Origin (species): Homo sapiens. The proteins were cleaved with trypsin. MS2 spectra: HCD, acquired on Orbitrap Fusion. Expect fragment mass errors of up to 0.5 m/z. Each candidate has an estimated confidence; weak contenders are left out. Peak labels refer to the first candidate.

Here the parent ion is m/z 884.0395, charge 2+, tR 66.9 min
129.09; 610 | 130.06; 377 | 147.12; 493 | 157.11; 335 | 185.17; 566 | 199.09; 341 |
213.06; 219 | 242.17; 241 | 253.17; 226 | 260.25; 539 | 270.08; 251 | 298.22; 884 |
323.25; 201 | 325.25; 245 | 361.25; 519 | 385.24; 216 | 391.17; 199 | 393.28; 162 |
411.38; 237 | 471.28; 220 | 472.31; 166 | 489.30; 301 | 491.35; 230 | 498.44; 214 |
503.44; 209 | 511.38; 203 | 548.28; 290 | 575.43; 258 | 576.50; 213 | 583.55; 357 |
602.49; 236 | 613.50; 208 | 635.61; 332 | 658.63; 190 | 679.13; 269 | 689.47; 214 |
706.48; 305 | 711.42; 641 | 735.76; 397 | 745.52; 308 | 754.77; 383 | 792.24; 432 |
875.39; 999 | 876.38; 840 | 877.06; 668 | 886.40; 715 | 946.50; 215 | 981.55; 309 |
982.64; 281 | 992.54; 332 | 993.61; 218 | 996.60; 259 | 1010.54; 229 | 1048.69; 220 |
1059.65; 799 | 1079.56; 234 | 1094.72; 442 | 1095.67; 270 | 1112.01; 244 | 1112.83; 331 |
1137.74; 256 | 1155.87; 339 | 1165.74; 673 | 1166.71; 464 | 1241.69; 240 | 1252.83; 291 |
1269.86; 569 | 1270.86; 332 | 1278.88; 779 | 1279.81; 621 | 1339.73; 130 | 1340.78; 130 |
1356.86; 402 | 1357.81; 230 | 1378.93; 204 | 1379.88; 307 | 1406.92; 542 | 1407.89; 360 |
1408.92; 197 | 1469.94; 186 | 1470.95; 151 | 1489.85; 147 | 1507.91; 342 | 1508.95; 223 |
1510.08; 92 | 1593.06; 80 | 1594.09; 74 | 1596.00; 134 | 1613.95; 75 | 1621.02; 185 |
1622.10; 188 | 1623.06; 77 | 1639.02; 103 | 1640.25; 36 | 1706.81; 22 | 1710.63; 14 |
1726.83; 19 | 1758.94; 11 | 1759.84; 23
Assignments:
129.09	y1-18
147.12	y1
157.11	a2
185.17	b2
242.17	y2-18
260.25	y2
298.22	b3
361.25	y3
393.28	b4-18
411.38	b4
471.28	y4-18
489.30	y4
491.35	b9^2
498.44	b5
583.55	b11^2
602.49	y5
635.61	y11^2
679.13	y12^2
735.76	y13^2
792.24	y14^2
875.39	precursor-18^2
981.55	b9
1094.72	b10
1095.67	b10 13C
1137.74	a11
1165.74	b11
1166.71	b11 13C
1252.83	y11-17
1269.86	y11
1270.86	y11 13C
1278.88	b12
1279.81	b12 13C
1339.73	y12-17
1340.78	y12-17 13C
1356.86	y12
1357.81	y12 13C
1378.93	a13
1406.92	b13
1407.89	b13 13C
1469.94	y13
1470.95	y13 13C
1489.85	b14-18
1507.91	b14
1508.95	b14 13C
1593.06	a15
1621.02	b15
1622.10	b15 13C
Proposed sequence: ALILSPTRELALQTLK - secure, 99%
PTMs: none; Monoisotopic mass: 1766.0666 Da; Bonds covered: 11 of 15; From protein: ATP-dependent RNA helicase DDX54 (DDX54, Q8TDD1); Residues: 169-184